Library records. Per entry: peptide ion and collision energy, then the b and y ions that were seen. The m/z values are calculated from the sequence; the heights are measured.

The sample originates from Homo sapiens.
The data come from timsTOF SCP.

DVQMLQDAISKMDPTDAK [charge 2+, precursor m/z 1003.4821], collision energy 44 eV
218.150 → 57 = y2; 343.161 → 41 = b3; 531.277 → 100 = y5; 587.286 → 10 = b5; 646.304 → 4 = y6; 715.344 → 28 = b6; 777.345 → 9 = y7; 830.371 → 23 = b7; 901.408 → 26 = b8; 905.440 → 34 = y8;
992.472 → 24 = y9; 1014.492 → 37 = b9; 1105.556 → 29 = y10; 1229.620 → 4 = b11; 1291.620 → 10 = y12; 1419.678 → 20 = y13; 1475.687 → 30 = b13

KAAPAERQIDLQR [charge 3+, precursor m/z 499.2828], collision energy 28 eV
271.176 → 37 = b3; 303.178 → 28 = y2; 416.262 → 50 = y3; 464.770 → 51 = y7++; 529.291 → 49 = y8++; 531.289 → 32 = y4; 613.336 → 52 = y10++; 644.373 → 43 = y5; 648.855 → 100 = y11++; 661.365 → 44 = b12++;
684.373 → 79 = y12++

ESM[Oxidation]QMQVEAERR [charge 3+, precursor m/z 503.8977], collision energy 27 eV
266.154 → 21 = y4++; 330.675 → 31 = y5++; 331.220 → 54 = y2; 380.209 → 44 = y6++; 444.238 → 100 = y7++; 460.263 → 24 = y3; 509.759 → 76 = y8++; 531.300 → 29 = y4; 573.788 → 34 = y9++; 623.216 → 26 = b5;
647.306 → 37 = y10++; 660.342 → 38 = y5; 690.822 → 30 = y11++; 759.411 → 25 = y6; 887.469 → 46 = y7

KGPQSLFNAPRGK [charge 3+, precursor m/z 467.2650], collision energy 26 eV
264.666 → 63 = y5++; 360.235 → 40 = y3; 395.222 → 58 = y7++; 457.288 → 52 = y4; 498.267 → 26 = b5; 528.325 → 28 = y5; 607.836 → 13 = y11++; 611.351 → 81 = b6; 627.341 → 33 = b12++; 636.346 → 45 = y12++;
642.368 → 100 = y6; 758.420 → 26 = b7; 789.437 → 48 = y7; 872.462 → 43 = b8; 943.500 → 30 = b9; 989.553 → 11 = y9

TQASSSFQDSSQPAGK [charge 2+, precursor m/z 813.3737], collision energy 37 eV
204.134 → 29 = y2; 230.114 → 37 = b2; 275.171 → 36 = y3; 301.151 → 42 = b3; 372.224 → 100 = y4; 388.183 → 20 = b4; 475.215 → 26 = b5; 500.283 → 21 = y5; 562.247 → 22 = b6; 587.315 → 31 = y6;
674.347 → 39 = y7; 709.315 → 20 = b7; 789.374 → 39 = y8; 837.374 → 44 = b8; 917.432 → 7 = y9; 952.401 → 24 = b9; 1039.433 → 11 = b10; 1064.501 → 19 = y10; 1126.465 → 14 = b11; 1151.533 → 13 = y11;
1238.565 → 3 = y12; 1254.523 → 21 = b12; 1325.597 → 21 = y13; 1396.634 → 6 = y14

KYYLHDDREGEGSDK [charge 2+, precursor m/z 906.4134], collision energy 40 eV
406.193 → 100 = y4; 568.313 → 49 = b4; 592.257 → 45 = y6; 705.372 → 17 = b5; 820.399 → 97 = b6; 992.428 → 50 = y9

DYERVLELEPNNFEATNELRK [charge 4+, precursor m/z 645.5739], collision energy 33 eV
330.195 → 57 = y5++; 332.158 → 24 = b5++; 380.719 → 62 = y6++; 416.298 → 44 = y3; 453.222 → 64 = b7++; 480.759 → 51 = y8++; 545.341 → 26 = y4; 554.293 → 32 = y9++; 564.241 → 38 = b4; 611.315 → 38 = y10++;
659.383 → 40 = y5; 663.310 → 38 = b5; 668.336 → 64 = y11++; 679.833 → 60 = b11++; 716.863 → 100 = y12++; 760.431 → 46 = y6; 776.394 → 47 = b6; 781.384 → 17 = y13++; 831.468 → 40 = y7; 837.926 → 44 = y14++;
905.436 → 36 = b7; 960.511 → 26 = y8; 1018.520 → 29 = b8; 1107.579 → 52 = y9; 1147.563 → 22 = b9